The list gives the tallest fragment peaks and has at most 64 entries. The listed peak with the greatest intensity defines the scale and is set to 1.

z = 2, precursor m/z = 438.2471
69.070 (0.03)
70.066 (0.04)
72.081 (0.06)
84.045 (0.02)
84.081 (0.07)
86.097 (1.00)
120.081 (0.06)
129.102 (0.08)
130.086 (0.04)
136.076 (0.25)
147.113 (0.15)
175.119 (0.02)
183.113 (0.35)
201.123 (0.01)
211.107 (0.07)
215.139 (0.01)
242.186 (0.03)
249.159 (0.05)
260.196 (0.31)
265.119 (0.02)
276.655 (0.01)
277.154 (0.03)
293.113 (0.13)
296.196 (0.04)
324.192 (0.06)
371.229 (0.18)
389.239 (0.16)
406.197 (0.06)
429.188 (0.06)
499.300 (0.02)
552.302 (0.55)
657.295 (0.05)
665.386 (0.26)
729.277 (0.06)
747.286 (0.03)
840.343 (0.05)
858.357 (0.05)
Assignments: y1 at 147.113 | y2 at 260.196 | y3 at 389.239 | y4 at 552.302 | y4++ at 276.655 | y5 at 665.386 | b2 at 211.107 | b3 at 324.192 | y1-H2O at 129.102 | y1-NH3 at 130.086 | y2-H2O at 242.186 | y3-H2O at 371.229 | a1 at 84.045 | a2 at 183.113 | a3 at 296.196 | IY-CO internal at 249.159 | YE-CO internal at 265.119 | IY internal at 277.154 | YE internal at 293.113 | IYE internal at 406.197 | immonium V at 72.081 | immonium K-NH3 at 84.081 | immonium L/I at 86.097 | immonium Y at 136.076
Potential peptides:
1. [Gln->pyro-Glu]-QVIYELK, very high
Mods: cyclisation to pyroglutamate on the N-terminus | Calculated monoisotopic mass: 874.4800 Da | Share of listed intensity explained: 89% | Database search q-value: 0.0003 | Neutral mass: 874.480 Da | Order not shown by the fragments: Q1-V2

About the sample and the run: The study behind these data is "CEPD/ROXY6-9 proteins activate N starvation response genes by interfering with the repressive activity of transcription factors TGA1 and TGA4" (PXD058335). This one is from Arabidopsis thaliana. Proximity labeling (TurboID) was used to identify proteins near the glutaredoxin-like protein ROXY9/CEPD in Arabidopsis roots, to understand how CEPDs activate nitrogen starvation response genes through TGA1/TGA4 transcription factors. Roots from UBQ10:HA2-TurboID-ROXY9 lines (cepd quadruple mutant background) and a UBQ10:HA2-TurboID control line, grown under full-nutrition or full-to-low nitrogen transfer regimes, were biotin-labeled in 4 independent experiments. Sample details: strain: Col-0; material: root; treatment: biotin 150 µM, 1 h; extract: streptavidin pull-down of biotinylated proteins. Proteolytic enzyme: trypsin. For these measurements the instrument was Q Exactive HF. Where isotope peaks gave a fragment's charge, it was converted to its singly charged m/z.